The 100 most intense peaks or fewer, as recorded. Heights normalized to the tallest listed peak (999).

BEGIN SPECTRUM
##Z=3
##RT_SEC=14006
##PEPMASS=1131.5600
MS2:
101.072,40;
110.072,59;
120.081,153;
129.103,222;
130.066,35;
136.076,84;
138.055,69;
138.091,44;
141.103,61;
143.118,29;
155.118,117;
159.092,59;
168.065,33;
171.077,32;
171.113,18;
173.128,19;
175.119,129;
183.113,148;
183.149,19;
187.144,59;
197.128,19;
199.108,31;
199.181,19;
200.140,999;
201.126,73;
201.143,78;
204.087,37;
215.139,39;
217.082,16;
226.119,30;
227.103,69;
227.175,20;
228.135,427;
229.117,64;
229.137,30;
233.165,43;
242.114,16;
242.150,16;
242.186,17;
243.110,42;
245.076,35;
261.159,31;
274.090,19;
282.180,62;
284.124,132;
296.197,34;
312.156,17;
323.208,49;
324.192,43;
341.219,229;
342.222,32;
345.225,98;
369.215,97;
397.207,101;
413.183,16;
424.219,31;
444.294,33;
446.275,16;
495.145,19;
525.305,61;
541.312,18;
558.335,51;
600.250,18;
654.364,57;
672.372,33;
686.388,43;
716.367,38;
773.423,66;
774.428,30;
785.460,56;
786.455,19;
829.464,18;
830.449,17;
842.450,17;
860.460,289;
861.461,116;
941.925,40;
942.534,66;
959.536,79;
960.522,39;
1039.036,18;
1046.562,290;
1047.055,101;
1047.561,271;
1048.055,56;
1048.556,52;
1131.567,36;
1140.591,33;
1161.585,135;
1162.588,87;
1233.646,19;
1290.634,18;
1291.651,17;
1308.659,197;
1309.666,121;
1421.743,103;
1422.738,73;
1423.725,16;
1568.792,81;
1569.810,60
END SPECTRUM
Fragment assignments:
101.072  imm(Q)
120.081  imm(F)
143.118  internal GL-CO
159.092  imm(W)
171.113  internal GL
175.119  y(1)
199.108  internal PE-CO
199.181  internal LI-CO
200.140  a(2)
201.143  a(2) isotope
217.082  internal DE-CO
227.103  internal PE
227.175  internal LI
228.135  b(2)
229.117  internal ID
229.137  b(2) isotope
233.165  internal FL-CO
242.186  internal LK
243.110  internal NQ
245.076  internal DE
261.159  internal FL
284.124  internal PEG
323.208  b(3)-H2O
324.192  b(3)-NH3
341.219  b(3)
342.222  b(3) isotope
345.225  y(3)
397.207  internal PEGL
413.183  internal WPE
444.294  y(4)
446.275  internal GLKF
525.305  internal PEGLK
541.312  y(5)-NH3
558.335  y(5)
672.372  internal PEGLKF
686.388  y(6)
773.423  y(7)
774.428  y(7) isotope
842.450  y(8)-H2O
860.460  y(8)
861.461  y(8) isotope
959.536  y(9)
1046.562  y(10)
1047.561  y(10) isotope
1048.556  y(10) 2nd isotope
1161.585  y(11)
1162.588  y(11) isotope
1290.634  y(12)-H2O
1308.659  y(12)
1309.666  y(12) isotope
1421.743  y(13)
1422.738  y(13) isotope
1568.792  y(14)
Candidates:
- NLIDEDGNNQWPEGLKFLFDSVSSQNVGLR picked at isotope +1 85%
Modified residues: none | Molecular formula: C149H227N41O50 | Monoisotopic mass: 3390.6480 Da | Intensity explained: 70% | Bonds covered: 15 of 29 | Species: Homo sapiens | Observed mass: 3391.658 Da (M+1 peak)

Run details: The material is from Homo sapiens. Conditions of this sample: material: primary fibroblasts; treatment: untreated control; extract: cytoplasmic fraction; method: LC-MS/MS data-dependent, Q Exactive, label-free. Digested with trypsin. Precursor fragmentation: HCD.